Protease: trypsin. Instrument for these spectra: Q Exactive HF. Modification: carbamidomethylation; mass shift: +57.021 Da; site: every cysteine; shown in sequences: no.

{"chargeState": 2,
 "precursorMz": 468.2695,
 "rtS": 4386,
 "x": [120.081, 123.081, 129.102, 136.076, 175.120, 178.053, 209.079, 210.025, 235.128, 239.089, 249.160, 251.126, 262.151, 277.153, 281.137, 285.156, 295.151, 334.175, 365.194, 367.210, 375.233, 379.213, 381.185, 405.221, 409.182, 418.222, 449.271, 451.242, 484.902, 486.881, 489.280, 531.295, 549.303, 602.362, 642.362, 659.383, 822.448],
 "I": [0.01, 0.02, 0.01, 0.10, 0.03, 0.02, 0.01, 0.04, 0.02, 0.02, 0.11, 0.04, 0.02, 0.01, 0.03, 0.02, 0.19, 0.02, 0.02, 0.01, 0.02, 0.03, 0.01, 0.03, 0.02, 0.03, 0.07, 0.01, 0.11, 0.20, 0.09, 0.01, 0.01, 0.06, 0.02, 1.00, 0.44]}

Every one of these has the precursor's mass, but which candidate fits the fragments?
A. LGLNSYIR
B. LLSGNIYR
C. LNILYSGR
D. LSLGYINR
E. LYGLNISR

Option E: LYGLNISR. Match counts for b and y ions: 2 for A, 2 for B, 2 for C, 2 for D and 9 for E.

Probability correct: 0.99
Identified fragments: {"Imm-Y": 136.076, "y1": 175.120, "a2": 249.160, "y2": 262.151, "b2": 277.153, "internal GLN": 285.156, "b3": 334.175, "y3": 375.233, "y4": 489.280, "y5": 602.362, "y6-NH3": 642.362, "y6": 659.383, "y7": 822.448}